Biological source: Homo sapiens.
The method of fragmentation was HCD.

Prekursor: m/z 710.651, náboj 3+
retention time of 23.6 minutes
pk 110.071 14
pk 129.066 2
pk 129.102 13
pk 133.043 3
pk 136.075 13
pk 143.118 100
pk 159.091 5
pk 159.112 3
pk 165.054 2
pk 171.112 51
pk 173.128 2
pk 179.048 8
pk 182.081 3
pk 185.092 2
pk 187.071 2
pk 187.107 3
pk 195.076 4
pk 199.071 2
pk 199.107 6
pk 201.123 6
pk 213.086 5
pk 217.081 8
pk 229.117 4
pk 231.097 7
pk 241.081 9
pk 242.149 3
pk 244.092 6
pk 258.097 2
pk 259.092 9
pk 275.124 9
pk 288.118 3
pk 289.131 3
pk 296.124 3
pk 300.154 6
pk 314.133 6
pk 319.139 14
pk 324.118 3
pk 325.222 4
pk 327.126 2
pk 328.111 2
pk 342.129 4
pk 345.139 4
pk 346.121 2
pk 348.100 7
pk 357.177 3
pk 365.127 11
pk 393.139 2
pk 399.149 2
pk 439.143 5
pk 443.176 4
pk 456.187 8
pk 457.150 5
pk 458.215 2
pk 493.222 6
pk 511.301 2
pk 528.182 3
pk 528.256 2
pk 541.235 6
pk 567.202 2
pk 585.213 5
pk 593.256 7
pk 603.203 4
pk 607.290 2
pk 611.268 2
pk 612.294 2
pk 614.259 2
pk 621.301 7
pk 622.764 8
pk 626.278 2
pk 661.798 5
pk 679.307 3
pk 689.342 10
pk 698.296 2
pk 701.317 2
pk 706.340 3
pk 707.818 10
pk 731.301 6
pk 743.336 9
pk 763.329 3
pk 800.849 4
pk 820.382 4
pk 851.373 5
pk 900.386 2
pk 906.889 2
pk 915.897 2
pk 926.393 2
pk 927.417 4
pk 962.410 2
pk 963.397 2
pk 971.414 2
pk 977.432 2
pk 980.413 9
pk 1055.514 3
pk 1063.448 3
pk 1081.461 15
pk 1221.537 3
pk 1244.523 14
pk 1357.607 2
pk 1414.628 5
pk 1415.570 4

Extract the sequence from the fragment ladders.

The precursor has m/z 710.651 and charge 3+, which gives a neutral mass of 2128.931 Da.

Start at 19.018 (water plus a proton) and follow the y series from the C-terminus:
y1 182.081: +163.063 = Y
y2 319.139: +137.058 = H
y4 593.256: +274.117 = a gap consistent with H + H
y5 706.340: +113.084 = L/I
y6 820.382: +114.042 = N
y7 980.413: +160.031 = C(+57.02)
y8 1081.461: +101.048 = T
y9 1244.523: +163.062 = Y
y10 1357.607: +113.084 = L/I
y11 1414.628: +57.021 = G
Remaining mass between the last y ion and MH+: 715.31 = unidentified residues

Start at 1.007 (a proton) and follow the b series from the N-terminus:
b2 171.112: +170.105 = perhaps A + V, or G + L/I (order unknown)
b3 300.154: +129.042 = E

The complement of y 1414.628 lies 416.16 from b 300.154: unidentified residues

Combined: <170.105>E<416.16>GLYTC[Carbamidomethyl]NL<274.117>HY. These steps give only the mass of each gap. L = Leu or Ile.

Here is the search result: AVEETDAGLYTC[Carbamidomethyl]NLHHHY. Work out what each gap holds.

Gap 170.105 -> AV (170.106)
Gap 416.16 -> ETDA (416.154)
Gap 274.117 -> HH (274.118)
Its calculated mass is 2128.927 Da, and the precursor gives 2128.931.

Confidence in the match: 0.99
Ions assigned: {"y1": 182.081, "y2": 319.139, "y4": 593.256, "y5": 706.340, "y6": 820.382, "y7": 980.413, "y8": 1081.461, "y8++": 541.235, "y9": 1244.523, "y9++": 622.764, "y10": 1357.607, "y10++": 679.307, "y11": 1414.628, "y11++": 707.818, "y12++": 743.336, "y13++": 800.849, "y14++": 851.373, "y15++": 915.897, "b2": 171.112, "b3": 300.154, "y8-H2O": 1063.448, "y15-H2O++": 906.889, "y16-H2O++": 971.414, "b7-H2O": 698.296, "a2": 143.118, "internal AG": 129.066, "internal DA": 187.071, "internal TD-H2O": 199.071, "internal VE-CO": 201.123, "internal ET-H2O": 213.086, "internal TD": 217.081, "internal VE": 229.117, "internal ET": 231.097, "internal EE-H2O": 241.081, "internal AGL": 242.149, "internal DAG": 244.092, "internal EE": 259.092, "internal HH": 275.124, "internal TDA": 288.118, "internal ETD-H2O": 328.111, "internal TDAG": 345.139, "internal ETD": 346.121, "internal DAGL": 357.177, "imm(H)": 110.071, "imm(C(cam))": 133.043, "imm(Y)": 136.075}